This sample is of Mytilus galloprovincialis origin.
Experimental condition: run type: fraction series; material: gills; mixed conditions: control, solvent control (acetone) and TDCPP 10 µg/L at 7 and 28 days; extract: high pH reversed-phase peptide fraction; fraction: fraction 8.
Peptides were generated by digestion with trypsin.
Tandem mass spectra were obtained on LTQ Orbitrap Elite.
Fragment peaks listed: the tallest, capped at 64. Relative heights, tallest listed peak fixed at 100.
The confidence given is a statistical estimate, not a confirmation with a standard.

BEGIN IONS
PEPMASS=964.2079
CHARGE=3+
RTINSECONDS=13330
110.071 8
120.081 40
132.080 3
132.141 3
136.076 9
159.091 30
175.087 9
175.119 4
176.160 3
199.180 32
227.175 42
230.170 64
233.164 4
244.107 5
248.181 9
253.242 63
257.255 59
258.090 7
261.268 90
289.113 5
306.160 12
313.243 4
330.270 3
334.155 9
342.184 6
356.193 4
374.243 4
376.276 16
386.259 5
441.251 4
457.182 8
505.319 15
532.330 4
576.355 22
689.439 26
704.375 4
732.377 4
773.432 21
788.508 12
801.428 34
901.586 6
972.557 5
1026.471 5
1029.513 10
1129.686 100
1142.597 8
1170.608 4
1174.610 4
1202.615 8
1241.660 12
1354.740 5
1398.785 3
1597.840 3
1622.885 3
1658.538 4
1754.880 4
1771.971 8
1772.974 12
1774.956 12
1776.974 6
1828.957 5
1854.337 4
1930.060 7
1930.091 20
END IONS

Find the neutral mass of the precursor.
2889.602 Da, calculated as (m/z − 1.00728) × 3.

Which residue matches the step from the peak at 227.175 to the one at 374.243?
The residue matching the gap of 147.068 is phenylalanine (F), residue mass 147.068.

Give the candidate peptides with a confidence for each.
LLFWGSGSIPC(cam)WK(tmt)PMLVLAEK(tmt), probability 0.99

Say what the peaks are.
y8+ at 1129.686, whole tag at 230.170, b2+ at 227.175, immonium F at 120.081, int PC(cam)WK(tmt) at 801.428, a2+ at 199.180, immonium W at 159.091, y4+ at 689.439, y3+ at 576.355, y12+ at 1930.091, y1+ at 376.276, y2+ at 505.319, y5+ at 788.508, int PC(cam)WK(tmt)PM at 1029.513, int PML at 342.184, y6+ at 901.586, int GSGS at 289.113, b6+ at 704.375, b3+ at 374.243, int PMLV at 441.251

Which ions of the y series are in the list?
y1, y2, y3, y4, y5, y6, y8 and y12.